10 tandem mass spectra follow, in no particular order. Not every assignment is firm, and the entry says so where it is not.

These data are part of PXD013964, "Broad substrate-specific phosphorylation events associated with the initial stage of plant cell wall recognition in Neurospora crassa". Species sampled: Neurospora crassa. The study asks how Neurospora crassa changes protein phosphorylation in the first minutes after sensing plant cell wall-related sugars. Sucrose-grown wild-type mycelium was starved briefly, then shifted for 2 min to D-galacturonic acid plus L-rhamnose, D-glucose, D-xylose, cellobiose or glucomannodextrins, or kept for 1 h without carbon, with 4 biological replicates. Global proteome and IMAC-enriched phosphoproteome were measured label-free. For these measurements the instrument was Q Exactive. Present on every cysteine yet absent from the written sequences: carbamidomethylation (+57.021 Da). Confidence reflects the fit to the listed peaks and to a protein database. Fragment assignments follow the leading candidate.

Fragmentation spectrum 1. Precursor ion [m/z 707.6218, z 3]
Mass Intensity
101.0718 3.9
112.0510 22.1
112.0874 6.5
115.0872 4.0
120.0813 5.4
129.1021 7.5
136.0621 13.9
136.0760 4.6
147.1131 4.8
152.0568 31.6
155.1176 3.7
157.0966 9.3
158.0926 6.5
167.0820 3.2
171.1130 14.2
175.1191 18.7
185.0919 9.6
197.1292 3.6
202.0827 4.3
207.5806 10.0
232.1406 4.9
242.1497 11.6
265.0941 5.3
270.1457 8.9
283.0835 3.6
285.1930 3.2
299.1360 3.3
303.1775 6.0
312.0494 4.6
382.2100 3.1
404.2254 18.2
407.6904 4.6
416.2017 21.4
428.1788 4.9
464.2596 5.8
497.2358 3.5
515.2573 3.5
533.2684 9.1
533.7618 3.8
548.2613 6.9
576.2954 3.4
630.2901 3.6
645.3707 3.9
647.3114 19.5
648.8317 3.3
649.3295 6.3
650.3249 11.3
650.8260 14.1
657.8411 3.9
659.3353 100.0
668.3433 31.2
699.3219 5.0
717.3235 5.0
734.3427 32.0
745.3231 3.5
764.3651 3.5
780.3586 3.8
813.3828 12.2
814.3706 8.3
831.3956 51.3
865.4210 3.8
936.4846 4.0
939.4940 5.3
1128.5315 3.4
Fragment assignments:
  175.1191 y1
  232.1406 y2
  303.1775 y3
  404.2254 y4
  533.2684 y5
  647.3114 y6
  734.3427 y7
  831.3956 y8
  416.2017 y8(2+)
  171.1130 b2
  242.1497 b3
  158.0926 y1-17
  515.2573 y5-18
  630.2901 y6-17
  717.3235 y7-17
  813.3828 y8-18
  814.3706 y8-17
  407.6904 y8-17(2+)
  1128.5315 y11-98
  497.2358 b6-17
  299.1360 PSN internal
  428.1788 PSNE internal
  112.0874 Imm-R-17
Putative peptide: LGAANSDS[Phospho]VDS[Phospho]LPSNETAGR, 0.65 or LGAANS[Phospho]DSVDS[Phospho]LPSNETAGR, 0.25 or LGAANS[Phospho]DS[Phospho]VDSLPSNETAGR, 0.10

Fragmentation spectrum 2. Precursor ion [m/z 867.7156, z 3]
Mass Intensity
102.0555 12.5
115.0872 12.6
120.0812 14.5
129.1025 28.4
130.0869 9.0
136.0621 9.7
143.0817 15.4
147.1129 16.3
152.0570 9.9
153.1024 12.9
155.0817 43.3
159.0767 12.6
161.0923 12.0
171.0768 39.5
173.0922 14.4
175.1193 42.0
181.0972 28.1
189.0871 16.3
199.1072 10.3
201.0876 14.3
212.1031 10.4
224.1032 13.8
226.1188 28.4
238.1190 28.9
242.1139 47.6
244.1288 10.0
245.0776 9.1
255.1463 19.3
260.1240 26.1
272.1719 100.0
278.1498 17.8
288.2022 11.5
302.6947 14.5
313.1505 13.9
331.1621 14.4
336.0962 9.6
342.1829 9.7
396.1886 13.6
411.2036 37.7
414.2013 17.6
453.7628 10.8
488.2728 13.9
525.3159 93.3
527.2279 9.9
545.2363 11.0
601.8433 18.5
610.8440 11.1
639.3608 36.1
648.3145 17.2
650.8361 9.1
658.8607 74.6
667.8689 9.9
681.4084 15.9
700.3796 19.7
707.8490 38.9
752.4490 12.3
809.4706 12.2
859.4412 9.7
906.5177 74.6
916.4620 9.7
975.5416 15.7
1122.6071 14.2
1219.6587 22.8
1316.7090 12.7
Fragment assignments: none
Putative peptide: unidentified

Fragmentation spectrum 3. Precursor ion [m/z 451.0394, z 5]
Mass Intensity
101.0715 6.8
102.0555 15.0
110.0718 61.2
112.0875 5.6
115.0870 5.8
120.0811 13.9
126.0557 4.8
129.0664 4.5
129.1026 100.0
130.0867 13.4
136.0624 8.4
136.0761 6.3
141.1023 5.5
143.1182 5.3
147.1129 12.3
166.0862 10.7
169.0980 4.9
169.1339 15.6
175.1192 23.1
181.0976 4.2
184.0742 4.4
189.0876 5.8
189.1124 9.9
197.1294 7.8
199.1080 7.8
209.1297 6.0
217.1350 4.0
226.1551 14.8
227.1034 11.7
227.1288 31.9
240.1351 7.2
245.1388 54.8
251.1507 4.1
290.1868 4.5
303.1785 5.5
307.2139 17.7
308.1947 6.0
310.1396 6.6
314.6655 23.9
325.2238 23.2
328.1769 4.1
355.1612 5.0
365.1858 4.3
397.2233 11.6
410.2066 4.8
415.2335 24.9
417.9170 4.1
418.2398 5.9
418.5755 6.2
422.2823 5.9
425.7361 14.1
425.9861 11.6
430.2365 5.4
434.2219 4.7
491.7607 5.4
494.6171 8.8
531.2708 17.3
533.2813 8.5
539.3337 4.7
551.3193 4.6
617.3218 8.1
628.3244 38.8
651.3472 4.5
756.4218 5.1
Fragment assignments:
  175.1192 y1
  303.1785 y2
  434.2219 y3
  531.2708 y4
  628.3244 y5
  314.6655 y5(2+)
  756.4218 y6
  491.7607 y8(2+)
  328.1769 y8(3+)
  226.1551 b2
  325.2238 b3
  551.3193 b5
  533.2813 y9-98(2+)
  617.3218 y11-98(2+)
  209.1297 b2-17
  307.2139 b3-18
  308.1947 b3-17
  355.1612 PEQ internal
  101.0715 Imm-Q
  102.0555 Imm-E
  112.0875 Imm-R-17
Putative peptide: KPVPEQLKPAT[Phospho]PEKPPMQR, 0.99
Modifications: phosphorylation on T11
Calculated monoisotopic mass: 2250.1596 Da
Mass error: +0.5 ppm

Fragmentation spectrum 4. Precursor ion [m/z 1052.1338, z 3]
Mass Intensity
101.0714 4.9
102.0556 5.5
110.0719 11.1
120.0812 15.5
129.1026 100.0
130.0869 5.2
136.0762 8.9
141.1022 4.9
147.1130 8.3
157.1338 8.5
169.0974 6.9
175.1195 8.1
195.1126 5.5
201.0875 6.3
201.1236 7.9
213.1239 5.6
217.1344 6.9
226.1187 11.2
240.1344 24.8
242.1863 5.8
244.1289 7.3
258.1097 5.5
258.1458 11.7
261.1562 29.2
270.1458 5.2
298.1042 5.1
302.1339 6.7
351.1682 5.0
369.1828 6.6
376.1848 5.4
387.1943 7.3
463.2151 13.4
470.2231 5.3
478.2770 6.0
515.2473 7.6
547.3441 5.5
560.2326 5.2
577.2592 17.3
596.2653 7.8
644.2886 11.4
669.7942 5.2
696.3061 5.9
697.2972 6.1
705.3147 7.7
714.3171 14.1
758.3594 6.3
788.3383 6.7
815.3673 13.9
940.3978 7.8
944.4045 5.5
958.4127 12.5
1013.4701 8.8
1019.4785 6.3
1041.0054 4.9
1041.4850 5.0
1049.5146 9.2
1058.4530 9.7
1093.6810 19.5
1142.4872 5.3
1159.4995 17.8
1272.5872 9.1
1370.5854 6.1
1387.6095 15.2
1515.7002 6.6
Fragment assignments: none
Putative peptide: no reliable match

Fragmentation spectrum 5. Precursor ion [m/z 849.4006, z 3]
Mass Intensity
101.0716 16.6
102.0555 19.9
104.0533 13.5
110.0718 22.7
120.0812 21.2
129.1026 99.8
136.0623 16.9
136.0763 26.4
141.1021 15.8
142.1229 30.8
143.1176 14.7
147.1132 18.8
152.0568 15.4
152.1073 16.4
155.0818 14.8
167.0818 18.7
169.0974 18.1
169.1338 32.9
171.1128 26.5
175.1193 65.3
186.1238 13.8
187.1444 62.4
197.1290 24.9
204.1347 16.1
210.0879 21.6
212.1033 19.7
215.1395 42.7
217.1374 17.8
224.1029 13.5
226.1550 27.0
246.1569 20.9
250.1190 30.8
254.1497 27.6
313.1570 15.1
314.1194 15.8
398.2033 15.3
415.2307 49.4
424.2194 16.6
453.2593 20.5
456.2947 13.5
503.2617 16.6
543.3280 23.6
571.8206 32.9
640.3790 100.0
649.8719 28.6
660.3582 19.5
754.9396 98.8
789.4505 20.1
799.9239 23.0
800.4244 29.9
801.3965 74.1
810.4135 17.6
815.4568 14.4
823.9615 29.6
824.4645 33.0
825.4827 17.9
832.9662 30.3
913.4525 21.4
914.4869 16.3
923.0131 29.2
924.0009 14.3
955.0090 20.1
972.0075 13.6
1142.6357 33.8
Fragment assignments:
  175.1193 y1
  246.1569 y2
  456.2947 y4
  543.3280 y5
  640.3790 y6
  1142.6357 y11
  571.8206 y11(2+)
  649.8719 y12(2+)
  754.9396 y14(2+)
  215.1395 b2
  789.4505 y15-98(2+)
  832.9662 y16-98(2+)
  955.0090 y18-98(2+)
  197.1290 b2-18
  254.1497 b3-18
  187.1444 a2
  503.2617 PGYGK internal
  104.0533 Imm-M
  136.0763 Imm-Y
Putative peptide: LTGTS[Phospho]PM[Oxidation]SS[Phospho]PIRPGYGKPSPLAR, 0.85 or LTGT[Phospho]SPM[Oxidation]SS[Phospho]PIRPGYGKPSPLAR, 0.05
Modifications: phosphorylation on S5, oxidation on M7 and phosphorylation on S9
Calculated monoisotopic mass: 2545.1801 Da
Mass error: -0.1 ppm

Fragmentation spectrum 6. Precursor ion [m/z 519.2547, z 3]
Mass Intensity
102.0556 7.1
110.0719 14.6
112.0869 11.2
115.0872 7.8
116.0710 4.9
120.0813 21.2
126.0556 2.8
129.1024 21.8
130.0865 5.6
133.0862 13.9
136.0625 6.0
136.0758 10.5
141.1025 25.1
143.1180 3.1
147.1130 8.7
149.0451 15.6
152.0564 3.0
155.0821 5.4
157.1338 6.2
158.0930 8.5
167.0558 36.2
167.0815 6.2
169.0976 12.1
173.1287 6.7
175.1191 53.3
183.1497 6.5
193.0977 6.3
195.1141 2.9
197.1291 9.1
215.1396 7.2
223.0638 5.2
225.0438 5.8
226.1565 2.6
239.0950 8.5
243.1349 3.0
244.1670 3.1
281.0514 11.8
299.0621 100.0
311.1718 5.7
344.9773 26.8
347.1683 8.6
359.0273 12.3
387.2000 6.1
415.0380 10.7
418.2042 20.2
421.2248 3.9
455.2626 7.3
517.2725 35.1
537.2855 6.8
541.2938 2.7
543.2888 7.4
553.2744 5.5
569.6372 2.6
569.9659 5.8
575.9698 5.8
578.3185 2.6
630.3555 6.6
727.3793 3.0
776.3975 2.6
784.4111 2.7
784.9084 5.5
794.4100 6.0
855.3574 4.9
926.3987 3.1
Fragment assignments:
  175.1191 y1
  347.1683 y3
  418.2042 y4
  517.2725 y5
  630.3555 y6
  855.3574 b8
  926.3987 b9
  158.0930 y1-17
  112.0869 Imm-R-17
Putative peptide: KSSASS[Phospho]LNAIVAGDR, 0.40 or KSSAS[Phospho]SLNAIVAGDR, 0.35 or KS[Phospho]SASSLNAIVAGDR, 0.15 or KSS[Phospho]ASSLNAIVAGDR, 0.10

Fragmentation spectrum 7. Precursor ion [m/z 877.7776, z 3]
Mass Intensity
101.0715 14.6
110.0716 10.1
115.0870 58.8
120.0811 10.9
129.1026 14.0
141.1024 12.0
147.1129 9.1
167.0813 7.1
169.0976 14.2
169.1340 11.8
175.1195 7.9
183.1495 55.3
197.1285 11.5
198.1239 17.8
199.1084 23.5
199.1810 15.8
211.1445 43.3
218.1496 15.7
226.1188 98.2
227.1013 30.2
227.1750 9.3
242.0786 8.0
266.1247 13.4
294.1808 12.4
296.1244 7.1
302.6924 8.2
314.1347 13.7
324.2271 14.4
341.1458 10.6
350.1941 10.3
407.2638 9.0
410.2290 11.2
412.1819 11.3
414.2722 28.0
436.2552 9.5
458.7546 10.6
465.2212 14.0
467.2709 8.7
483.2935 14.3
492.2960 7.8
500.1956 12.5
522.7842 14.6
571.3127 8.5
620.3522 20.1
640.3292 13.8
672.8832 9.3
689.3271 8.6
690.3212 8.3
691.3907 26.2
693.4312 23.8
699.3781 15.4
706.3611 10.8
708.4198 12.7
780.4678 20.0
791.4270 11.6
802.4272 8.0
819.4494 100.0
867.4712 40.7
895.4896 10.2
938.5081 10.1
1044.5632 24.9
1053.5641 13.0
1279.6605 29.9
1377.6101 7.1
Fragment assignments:
  147.1129 y1
  218.1496 y2
  414.2722 y4
  689.3271 y13(2+)
  227.1750 b2
  492.2960 b4
  620.3522 b5
  691.3907 b6
  819.4494 b7
  410.2290 b7(2+)
  458.7546 b8(2+)
  1044.5632 b9
  522.7842 b9(2+)
  571.3127 b10(2+)
  129.1026 y1-18
  483.2935 y5-98
  693.4312 y7-98
  780.4678 y8-98
  895.4896 y9-98
  1053.5641 y11-98
  1279.6605 y13-98
  640.3292 y13-98(2+)
  802.4272 b7-17
  199.1810 a2
  169.1340 PV-28 internal
  183.1495 PL-28 internal
  197.1285 PV internal
  198.1239 QP-28 internal
  199.1084 PE-28 internal
  211.1445 PL internal
  226.1188 QP internal
  227.1013 PE internal
  266.1247 QH internal
  296.1244 PES-18 internal
  314.1347 PES internal
  436.2552 PQPL internal
  465.2212 QHQA internal
  500.1956 PESAD internal
  101.0715 Imm-Q
  110.0716 Imm-H
Putative peptide: ILQHQAQPQPLPESADSPLS[Phospho]PVAK, 0.98
Modifications: phosphorylation on S20
Calculated monoisotopic mass: 2630.3105 Da
Mass error: +0.2 ppm

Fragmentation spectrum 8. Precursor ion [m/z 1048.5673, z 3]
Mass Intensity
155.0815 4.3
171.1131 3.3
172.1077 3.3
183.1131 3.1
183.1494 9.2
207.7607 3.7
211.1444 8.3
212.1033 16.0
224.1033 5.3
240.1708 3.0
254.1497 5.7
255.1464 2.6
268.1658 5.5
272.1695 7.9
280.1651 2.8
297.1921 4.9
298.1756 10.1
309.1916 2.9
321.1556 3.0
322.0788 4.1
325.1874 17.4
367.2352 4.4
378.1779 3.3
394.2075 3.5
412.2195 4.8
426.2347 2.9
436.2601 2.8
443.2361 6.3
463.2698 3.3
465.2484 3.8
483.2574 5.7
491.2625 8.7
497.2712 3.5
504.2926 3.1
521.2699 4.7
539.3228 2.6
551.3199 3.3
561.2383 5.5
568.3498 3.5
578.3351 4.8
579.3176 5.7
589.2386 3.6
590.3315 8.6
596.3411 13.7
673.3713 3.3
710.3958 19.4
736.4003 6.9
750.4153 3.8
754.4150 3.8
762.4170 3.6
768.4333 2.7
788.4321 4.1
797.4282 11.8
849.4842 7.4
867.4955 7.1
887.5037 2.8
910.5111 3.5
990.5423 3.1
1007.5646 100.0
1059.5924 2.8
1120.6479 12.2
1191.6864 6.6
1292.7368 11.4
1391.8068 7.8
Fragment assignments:
  443.2361 y4
  710.3958 y7
  797.4282 y8
  910.5111 y9
  1007.5646 y10
  1120.6479 y11
  1191.6864 y12
  1292.7368 y13
  1391.8068 y14
  171.1131 b2
  483.2574 b5
  596.3411 b6
  754.4150 b8
  867.4955 b9
  255.1464 y2-17
  990.5423 y10-17
  254.1497 b3-18
  465.2484 b5-18
  578.3351 b6-18
  579.3176 b6-17
  736.4003 b8-18
  849.4842 b9-18
  568.3498 a6
  155.0815 PG internal
  183.1494 LP-28 internal
  211.1444 LP internal
  212.1033 PN internal
  268.1658 PGI internal
  280.1651 PLS-18 internal
  298.1756 PLS internal
  322.0788 S[Phospho]PG internal
  325.1874 PNI internal
  367.2352 PGIV internal
  412.2195 PNIS internal
  426.2347 TPNI internal
  539.3228 PGIVTA internal
Putative peptide: VATPNISALPLS[Phospho]PGSPGIVTAIPLSPAVGNPR, 0.65 or VATPNISALPLSPGS[Phospho]PGIVTAIPLSPAVGNPR, 0.25

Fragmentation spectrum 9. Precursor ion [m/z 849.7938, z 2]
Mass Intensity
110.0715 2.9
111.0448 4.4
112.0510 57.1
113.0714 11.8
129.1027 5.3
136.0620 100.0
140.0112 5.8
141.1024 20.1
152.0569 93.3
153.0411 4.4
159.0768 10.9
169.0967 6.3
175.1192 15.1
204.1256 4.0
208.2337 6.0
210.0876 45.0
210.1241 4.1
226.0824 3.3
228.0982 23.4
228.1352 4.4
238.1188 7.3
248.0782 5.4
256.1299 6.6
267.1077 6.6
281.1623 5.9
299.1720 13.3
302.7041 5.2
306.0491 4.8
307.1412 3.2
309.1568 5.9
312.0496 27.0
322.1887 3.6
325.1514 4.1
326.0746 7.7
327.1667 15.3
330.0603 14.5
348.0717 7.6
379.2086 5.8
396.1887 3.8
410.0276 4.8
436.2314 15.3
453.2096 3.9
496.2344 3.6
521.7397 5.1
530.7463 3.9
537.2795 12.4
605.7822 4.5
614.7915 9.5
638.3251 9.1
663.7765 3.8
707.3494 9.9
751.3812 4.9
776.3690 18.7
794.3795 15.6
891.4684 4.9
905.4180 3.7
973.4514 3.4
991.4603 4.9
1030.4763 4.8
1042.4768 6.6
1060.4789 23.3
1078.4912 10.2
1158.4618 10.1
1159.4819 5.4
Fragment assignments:
  175.1192 y1
  322.1887 y2
  379.2086 y3
  436.2314 y4
  537.2795 y5
  638.3251 y6
  159.0768 b2
  326.0746 b3
  707.3494 y7-98
  794.3795 y8-98
  228.0982 b3-98
  327.1667 b4-98
Putative peptide: ASS[Phospho]VS[Phospho]SQSS[Phospho]TTGGFR, 0.35 or ASS[Phospho]VSS[Phospho]QSS[Phospho]TTGGFR, 0.30 or ASS[Phospho]VS[Phospho]SQS[Phospho]STTGGFR, 0.10 or ASSVS[Phospho]S[Phospho]QSS[Phospho]TTGGFR, 0.10

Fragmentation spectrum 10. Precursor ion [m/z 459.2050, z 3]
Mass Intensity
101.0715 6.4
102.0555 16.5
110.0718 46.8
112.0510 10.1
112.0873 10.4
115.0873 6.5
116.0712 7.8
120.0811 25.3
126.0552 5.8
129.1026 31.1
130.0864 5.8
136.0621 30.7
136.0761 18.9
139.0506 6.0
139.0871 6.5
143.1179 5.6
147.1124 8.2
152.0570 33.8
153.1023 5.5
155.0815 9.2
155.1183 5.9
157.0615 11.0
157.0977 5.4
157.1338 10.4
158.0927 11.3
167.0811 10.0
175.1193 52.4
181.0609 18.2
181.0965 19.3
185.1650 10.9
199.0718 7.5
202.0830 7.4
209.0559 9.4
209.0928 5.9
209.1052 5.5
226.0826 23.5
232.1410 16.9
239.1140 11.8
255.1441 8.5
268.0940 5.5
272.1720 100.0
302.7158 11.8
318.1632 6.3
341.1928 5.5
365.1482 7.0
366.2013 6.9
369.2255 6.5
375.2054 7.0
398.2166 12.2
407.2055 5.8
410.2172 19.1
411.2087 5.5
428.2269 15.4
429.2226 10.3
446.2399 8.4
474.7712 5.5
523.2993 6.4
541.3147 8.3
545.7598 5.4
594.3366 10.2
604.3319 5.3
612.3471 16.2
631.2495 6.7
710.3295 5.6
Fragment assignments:
  175.1193 y1
  272.1720 y2
  710.3295 y6
  158.0927 y1-17
  255.1441 y2-17
  341.1928 y3-98
  428.2269 y4-98
  541.3147 y5-98
  612.3471 y6-98
  375.2054 y7-98(2+)
  226.0826 b2-18
  102.0555 a1
  407.2055 PTHA internal
  110.0718 Imm-H
  112.0873 Imm-R-17
Putative peptide: ENSPTHALSS[Phospho]PR, 0.90 or ENSPTHALS[Phospho]SPR, 0.05
Modifications: phosphorylation on S10
Calculated monoisotopic mass: 1374.5929 Da
Mass error: +0.2 ppm